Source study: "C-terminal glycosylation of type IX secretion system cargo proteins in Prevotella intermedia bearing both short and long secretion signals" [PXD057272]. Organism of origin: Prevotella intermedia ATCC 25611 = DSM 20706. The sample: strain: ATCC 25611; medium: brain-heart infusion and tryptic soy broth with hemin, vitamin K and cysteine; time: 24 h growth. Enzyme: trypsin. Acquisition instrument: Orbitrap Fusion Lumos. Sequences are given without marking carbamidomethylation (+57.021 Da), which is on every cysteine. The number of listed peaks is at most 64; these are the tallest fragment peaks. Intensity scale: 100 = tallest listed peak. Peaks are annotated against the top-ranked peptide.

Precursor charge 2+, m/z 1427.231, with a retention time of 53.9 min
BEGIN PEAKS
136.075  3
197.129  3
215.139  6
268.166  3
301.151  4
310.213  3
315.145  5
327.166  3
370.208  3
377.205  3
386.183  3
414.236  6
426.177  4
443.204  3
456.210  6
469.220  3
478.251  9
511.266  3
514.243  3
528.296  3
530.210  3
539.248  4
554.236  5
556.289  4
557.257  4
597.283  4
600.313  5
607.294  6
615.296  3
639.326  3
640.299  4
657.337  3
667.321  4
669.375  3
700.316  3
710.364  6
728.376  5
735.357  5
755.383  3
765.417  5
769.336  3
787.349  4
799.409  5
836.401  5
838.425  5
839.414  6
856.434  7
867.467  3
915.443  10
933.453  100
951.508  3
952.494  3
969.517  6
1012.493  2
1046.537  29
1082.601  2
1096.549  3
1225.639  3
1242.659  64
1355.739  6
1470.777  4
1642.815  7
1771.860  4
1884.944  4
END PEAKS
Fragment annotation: 377.205 = y3 +TEK; 478.251 = y4 +T; 607.294 = y5 +E; 735.357 = y6 +Q; 836.401 = y7 +T; 933.453 = y8 +P; 1046.537 = y9 +L; 1242.659 = y11 +PV; 1355.739 = y12 +I; 1470.777 = y13 +D; 1642.815 = y15 +GD; 1771.860 = y16 +E; 1884.944 = y17 +L; 215.139 = b2 +LT; 414.236 = b4 +AQ; 600.313 = b5 +W; 657.337 = b6 +G; 728.376 = b7 +A; 799.409 = b8 +A; 856.434 = b9 +G; 969.517 = b10 +I; 1082.601 = b11 +L; 915.443 = y8-H2O; 1225.639 = y11-NH3; 197.129 = b2-H2O; 268.166 = b3-H2O; 639.326 = b6-H2O; 710.364 = b7-H2O; 838.425 = b9-H2O; 839.414 = b9-NH3; 951.508 = b10-H2O; 952.494 = b10-NH3; 301.151 = internal TAQ; 310.213 = internal IPV; 315.145 = internal QW; 327.166 = internal PTQ; 386.183 = internal AQW; 443.204 = internal AQWG; 456.210 = internal PTQE; 557.257 = internal PTQET
Candidates, best first: {"LTAQWGAAGILEGDDIPVLPTQETTEK": "very high, 99%"}
Molecular formula: C126H201N31O44
Theoretical neutral mass: 2852.4444 Da
Explained intensity: 82%
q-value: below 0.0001